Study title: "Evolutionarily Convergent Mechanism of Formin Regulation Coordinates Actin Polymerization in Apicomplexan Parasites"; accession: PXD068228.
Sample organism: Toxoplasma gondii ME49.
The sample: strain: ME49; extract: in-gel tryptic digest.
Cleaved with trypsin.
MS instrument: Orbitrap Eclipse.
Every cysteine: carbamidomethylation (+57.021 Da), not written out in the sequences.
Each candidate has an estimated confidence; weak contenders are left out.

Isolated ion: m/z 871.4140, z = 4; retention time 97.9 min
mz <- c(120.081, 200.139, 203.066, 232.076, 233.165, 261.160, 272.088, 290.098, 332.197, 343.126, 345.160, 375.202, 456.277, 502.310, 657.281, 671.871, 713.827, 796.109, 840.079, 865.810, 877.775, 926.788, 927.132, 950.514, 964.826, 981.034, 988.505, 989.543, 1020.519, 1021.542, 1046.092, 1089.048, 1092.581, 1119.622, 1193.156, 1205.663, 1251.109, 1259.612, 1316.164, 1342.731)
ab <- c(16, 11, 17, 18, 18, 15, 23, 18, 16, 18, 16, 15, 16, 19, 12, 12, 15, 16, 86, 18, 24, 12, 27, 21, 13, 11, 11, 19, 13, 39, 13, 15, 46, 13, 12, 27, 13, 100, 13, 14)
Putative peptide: SDSACAIFIPDEHSAVNYYHLAASFVDQAKR (prob. 0.90)
Mods: only the fixed ones; Chemical formula: C154H228N42O49S; Calculated mass: 3481.6361 Da; Backbone bonds with an ion: 13 of 30; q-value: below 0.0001; Protein match: FAD Malate-dehydrogenase (MDH-FAD) (TGME49_288500, S8GHC9); Location: 249-279; Measured neutral mass: 3481.627 Da
Identified fragments: {"immonium F": 120.08, "internal-AK": 200.14, "b2": 203.07, "internal-AC": 232.08, "internal-IF-CO": 233.17, "internal-IF": 261.16, "b3-H2O": 272.09, "b3": 290.10, "internal-AIF": 332.20, "b4-H2O": 343.13, "internal-CAI": 345.16, "y4": 502.31, "y12²⁺": 671.87, "y22³⁺": 840.08, "y23³⁺": 877.78, "y24³⁺": 926.79, "y8": 950.51, "y18²⁺": 1020.52, "y9": 1021.54, "y19²⁺": 1089.05, "y10": 1092.58, "y11": 1205.66, "y22-NH3²⁺": 1251.11, "y22²⁺": 1259.61, "y23²⁺": 1316.16, "y12": 1342.73}